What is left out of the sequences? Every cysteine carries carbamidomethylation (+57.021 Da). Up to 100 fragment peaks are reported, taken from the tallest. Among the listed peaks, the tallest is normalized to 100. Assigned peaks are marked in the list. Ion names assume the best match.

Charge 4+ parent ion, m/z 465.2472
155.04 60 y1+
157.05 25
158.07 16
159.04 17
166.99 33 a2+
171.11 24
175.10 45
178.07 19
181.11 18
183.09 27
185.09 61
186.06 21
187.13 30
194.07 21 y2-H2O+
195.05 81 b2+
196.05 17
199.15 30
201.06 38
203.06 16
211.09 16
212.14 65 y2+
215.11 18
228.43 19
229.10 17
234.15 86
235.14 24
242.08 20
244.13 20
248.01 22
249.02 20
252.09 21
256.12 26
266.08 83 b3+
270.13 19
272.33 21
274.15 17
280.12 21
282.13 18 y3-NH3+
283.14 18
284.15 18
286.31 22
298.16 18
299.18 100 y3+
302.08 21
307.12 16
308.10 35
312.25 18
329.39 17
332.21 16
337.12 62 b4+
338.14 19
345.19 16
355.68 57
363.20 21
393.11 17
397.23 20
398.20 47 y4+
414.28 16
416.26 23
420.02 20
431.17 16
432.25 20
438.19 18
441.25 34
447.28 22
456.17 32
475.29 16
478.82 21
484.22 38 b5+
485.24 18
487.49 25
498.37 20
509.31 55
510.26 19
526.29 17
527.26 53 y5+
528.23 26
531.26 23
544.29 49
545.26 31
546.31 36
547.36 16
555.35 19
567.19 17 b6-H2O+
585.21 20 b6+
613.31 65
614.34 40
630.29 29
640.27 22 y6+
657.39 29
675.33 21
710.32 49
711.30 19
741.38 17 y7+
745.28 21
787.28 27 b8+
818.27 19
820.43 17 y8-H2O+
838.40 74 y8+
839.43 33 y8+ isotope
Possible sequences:
1. GHAAFTSDPK[+8.0142]PTIEVSGK[+8.0142] (high)
Calculated mass: 1856.9603 Da; Precursor error: -0.3 ppm; Species: Homo sapiens; Precursor neutral mass: 1856.960 Da; Order not shown by the fragments: G1-H2, S7-D8, P9-K10

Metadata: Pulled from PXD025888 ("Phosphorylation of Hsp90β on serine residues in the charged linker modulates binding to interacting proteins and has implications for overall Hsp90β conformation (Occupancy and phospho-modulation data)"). The sample material stems from Homo sapiens. Instrument: Orbitrap Fusion. Low-resolution MS/MS; allow 0.5 m/z on fragment masses.